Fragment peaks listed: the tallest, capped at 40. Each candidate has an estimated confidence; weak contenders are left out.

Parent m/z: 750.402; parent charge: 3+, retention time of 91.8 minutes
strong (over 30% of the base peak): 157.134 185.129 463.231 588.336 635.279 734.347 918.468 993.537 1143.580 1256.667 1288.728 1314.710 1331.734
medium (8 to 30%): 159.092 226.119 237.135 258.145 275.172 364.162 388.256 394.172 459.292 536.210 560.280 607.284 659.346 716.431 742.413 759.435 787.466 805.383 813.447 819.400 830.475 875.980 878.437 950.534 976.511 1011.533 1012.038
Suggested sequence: LAVGDPEHVPAGIYAK(+43.01)EALQK (confidence 0.90)
Intensity explained: 64%
Bond coverage: 11 of 20
Neutral mass: 2248.184 Da
Fragment matches: 157.134 = a2, 185.129 = b2, 226.119 = internal-PAG, 237.135 = internal-HV, 258.145 = y2-NH3, 275.172 = y2, 364.162 = internal-PEH, 388.256 = y3, 459.292 = y4, 463.231 = internal-PEHV, 560.280 = internal-PEHVP, 588.336 = y5, 742.413 = y6-NH3, 759.435 = y6, 813.447 = y7-NH3, 819.400 = b8, 830.475 = y7, 918.468 = b9, 976.511 = y8-NH3, 993.537 = y8, 1143.580 = b12, 1256.667 = b13, 1314.710 = y12-NH3, 1331.734 = y12

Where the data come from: Digestion was done with trypsin. Spectra were acquired by HCD fragmentation; the instrument was Q Exactive HF.